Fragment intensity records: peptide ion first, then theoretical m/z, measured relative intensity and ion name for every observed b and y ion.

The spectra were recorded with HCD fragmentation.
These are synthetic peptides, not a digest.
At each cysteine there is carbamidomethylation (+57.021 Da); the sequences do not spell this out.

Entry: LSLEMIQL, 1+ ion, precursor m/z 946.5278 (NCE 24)
260.1605; I=130 y2+
373.2445; I=140 y3+
443.2500; I=120 b4+
504.2850; I=120 y4+
574.2905; I=710 b5+
633.3276; I=70 y5+
687.3746; I=1000 b6+
746.4117; I=60 y6+
815.4332; I=640 b7+

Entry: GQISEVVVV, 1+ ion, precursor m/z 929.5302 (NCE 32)
186.0873; I=1000 b2+
217.1547; I=150 y2+
299.1714; I=520 b3+
386.2034; I=200 b4+
515.2460; I=360 b5+
614.3144; I=750 b6+
713.3828; I=550 b7+
812.4512; I=100 b8+

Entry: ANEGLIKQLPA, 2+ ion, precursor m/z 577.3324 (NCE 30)
186.0873; I=120 b2+
187.1077; I=1000 y2+
300.1918; I=30 y3+
315.1299; I=40 b3+
372.1514; I=40 b4+
427.7402; I=20 b8++
485.2354; I=70 b5+
556.3453; I=80 y5+
598.3195; I=40 b6+
669.4294; I=90 y6+
726.4145; I=30 b7+
839.5349; I=60 y8+
854.4730; I=140 b8+
967.5571; I=290 b9+
968.5775; I=160 y9+

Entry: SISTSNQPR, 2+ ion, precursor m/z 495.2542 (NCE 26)
175.1190; I=10 y1+
201.1234; I=260 b2+
272.1717; I=100 y2+
288.1554; I=40 b3+
301.1562; I=10 y5++
395.1961; I=60 y7++
400.2303; I=20 y3+
514.2732; I=70 y4+
601.3052; I=170 y5+
702.3529; I=160 y6+
789.3849; I=1000 y7+

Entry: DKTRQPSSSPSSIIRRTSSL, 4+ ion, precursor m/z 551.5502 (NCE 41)
132.1019; I=130 y1+
173.0921; I=20 b3++
219.1339; I=70 y2+
244.1292; I=80 b2+
251.1426; I=40 b4++
306.1660; I=40 y3+
315.1719; I=140 b5++
360.2116; I=20 y6++
363.6983; I=30 b6++
406.2385; I=80 y11+++
407.2137; I=60 y4+
416.7536; I=20 y7++
493.2705; I=20 y14+++
494.2463; I=30 b9++
501.2780; I=150 b4+
516.8116; I=60 y9++
525.6214; I=20 y15+++
560.3276; I=210 y10++
563.3148; I=80 y5+
608.8541; I=770 y11++
620.3413; I=180 y17+++
629.3365; I=160 b5+
652.3701; I=360 y12++
654.0239; I=1000 y18+++
662.3556; I=40 b18+++
695.8860; I=600 y13++
696.7222; I=50 y19+++
739.4021; I=400 y14++
787.9285; I=330 y15++
851.9578; I=90 y16++

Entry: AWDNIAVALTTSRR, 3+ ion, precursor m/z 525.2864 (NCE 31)
175.1190; I=20 y1+
258.1237; I=120 b2+
373.1506; I=20 b3+
402.7379; I=20 y7++
452.2722; I=40 y8++
487.7907; I=230 y9++
544.3328; I=80 y10++
601.3542; I=240 y11++
620.3475; I=10 y5+
658.8677; I=1000 y12++
751.9073; I=80 y13++
804.4686; I=10 y7+

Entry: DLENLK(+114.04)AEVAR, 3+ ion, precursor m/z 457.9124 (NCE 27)
175.1190; I=90 y1+
229.1183; I=250 b2+
246.1561; I=160 y2+
273.1557; I=30 y5++
345.2245; I=310 y3+
358.1609; I=70 b3+
394.2247; I=220 y6++
414.2165; I=20 b6++
450.7667; I=170 y7++
472.2038; I=100 b4+
474.2671; I=380 y4+
507.7882; I=80 y8++
545.3042; I=1000 y5+
572.3094; I=120 y9++
585.2878; I=130 b5+
599.3091; I=40 b10++
628.8515; I=10 y10++
787.4421; I=100 y6+
827.4258; I=10 b6+
900.5261; I=30 y7+

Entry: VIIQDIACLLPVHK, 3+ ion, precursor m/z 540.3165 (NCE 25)
147.1128; I=20 y1+
213.1598; I=270 b2+
284.1717; I=30 y2+
326.2438; I=20 b3+
433.7495; I=20 y7++
469.2680; I=20 y8++
480.2929; I=240 y4+
525.8101; I=20 y9++
569.3293; I=20 b5+
583.3235; I=90 y10++
593.3770; I=70 y5+
647.3528; I=210 y11++
682.4134; I=10 b6+
703.8948; I=1000 y12++
706.4610; I=50 y6+
753.4505; I=20 b7+
760.4369; I=90 y13++
866.4917; I=60 y7+
913.4811; I=30 b8+
937.5288; I=70 y8+
1026.5652; I=20 b9+
1050.6128; I=20 y9+
1165.6398; I=50 y10+

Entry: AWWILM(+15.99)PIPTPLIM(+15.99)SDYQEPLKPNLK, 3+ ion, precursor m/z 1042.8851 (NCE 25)
258.1237; I=151 b2+
444.2030; I=394 b3+
471.2926; I=202 y4+
557.2871; I=232 b4+
599.3875; I=30 y5+
670.3712; I=141 b5+
809.5244; I=91 y7+
817.4066; I=212 b6+
938.5670; I=20 y8+
951.5057; I=141 y16++
1002.0295; I=10 y17++
1027.5433; I=30 b8+
1050.5559; I=586 y18++
1107.0979; I=51 y19++
1155.6244; I=1000 y20++
1229.1421; I=283 y21++
1285.6841; I=212 y22++
1342.2261; I=61 y23++
1431.7478; I=20 y12+
1435.7806; I=20 b12+
1578.7832; I=30 y13+
1691.8673; I=20 y14+
1902.0042; I=30 y16+

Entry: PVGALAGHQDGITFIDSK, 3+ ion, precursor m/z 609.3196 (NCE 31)
147.1128; I=160 y1+
197.1284; I=190 b2+
234.1448; I=310 y2+
254.1499; I=110 b3+
325.1870; I=70 b4+
349.1718; I=130 y3+
462.2558; I=80 y4+
502.2514; I=30 b11++
609.3243; I=1000 y5+
630.8146; I=30 y11++
659.3253; I=40 y12++
703.3886; I=30 b8+
710.3719; I=90 y6+
815.4152; I=240 y16++
840.4230; I=30 b17++
864.9494; I=100 y17++
880.4775; I=40 y8+
995.5044; I=110 y9+
1003.4955; I=40 b11+
1123.5630; I=30 y10+

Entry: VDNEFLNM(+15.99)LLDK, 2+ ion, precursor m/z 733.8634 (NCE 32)
147.1128; I=240 y1+
215.1026; I=530 b2+
262.1397; I=650 y2+
329.1456; I=470 b3+
375.2238; I=400 y3+
431.7388; I=20 y7++
458.1881; I=340 b4+
488.3079; I=280 y4+
505.2730; I=40 y8++
605.2566; I=100 b5+
635.3433; I=330 y5+
718.3406; I=30 b6+
749.3862; I=1000 y6+
832.3835; I=20 b7+
862.4703; I=1000 y7+
979.4189; I=30 b8+
1009.5387; I=880 y8+
1092.5031; I=10 b9+
1138.5813; I=200 y9+
1252.6241; I=150 y10+
1367.6511; I=150 y11+